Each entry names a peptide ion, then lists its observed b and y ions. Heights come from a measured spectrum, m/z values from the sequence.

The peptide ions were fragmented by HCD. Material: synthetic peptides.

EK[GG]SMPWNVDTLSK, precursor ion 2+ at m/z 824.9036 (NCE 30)
147.11 4 y1
234.14 12 y2
347.23 3 y3
372.19 16 b2
448.28 10 y4
459.22 9 b3
530.28 2 y9++
563.30 15 y5
590.26 5 b4
595.80 1 y10++
662.37 8 y6
760.38 4 y12++
776.41 12 y7
962.49 7 y8
1059.55 100 y9
1086.50 1 b8
1190.59 14 y10
1277.62 34 y11

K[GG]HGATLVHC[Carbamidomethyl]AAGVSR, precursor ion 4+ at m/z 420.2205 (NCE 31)
175.12 15 y1
181.11 4 y3++
190.61 6 b2++
209.62 1 y4++
254.63 1 b4++
262.15 60 y2
360.68 7 y7++
361.22 15 y3
373.52 2 b9+++
380.20 4 b2
411.24 1 b7++
418.24 100 y4
429.21 73 y8++
478.74 22 y9++
479.25 73 y14+++
489.28 65 y5
508.26 2 b4
535.28 16 y10++
559.78 3 b9++
560.32 69 y6
585.81 17 y11++
595.30 3 b10++
609.31 2 b5
621.32 7 y12++
630.82 23 b11++
649.84 55 y13++
659.33 1 b12++
718.36 21 y14++
720.35 93 y7
821.46 2 b7
857.40 36 y8
956.47 10 y9
1069.56 2 y10
1170.60 1 y11
1241.64 1 y12

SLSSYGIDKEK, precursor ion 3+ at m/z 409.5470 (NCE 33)
147.11 47 y1
201.12 38 b2
276.16 17 y2
316.68 3 y5++
345.20 5 y6++
404.25 33 y3
426.73 29 y7++
470.24 17 y8++
513.76 14 y9++
519.28 43 y4
632.36 21 y5
689.38 100 y6
852.45 33 y7
939.48 5 y8

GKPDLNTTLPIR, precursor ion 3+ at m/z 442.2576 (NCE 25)
175.12 6 y1
186.12 20 b2
193.13 16 y3++
249.67 3 y4++
288.20 3 y2
313.17 2 b6++
363.69 2 b7++
385.26 100 y3
398.20 2 b4
498.34 37 y4
511.29 4 b5
570.32 3 y10++
599.39 19 y5
625.33 5 b6
700.44 6 y6
726.38 4 b7
827.43 7 b8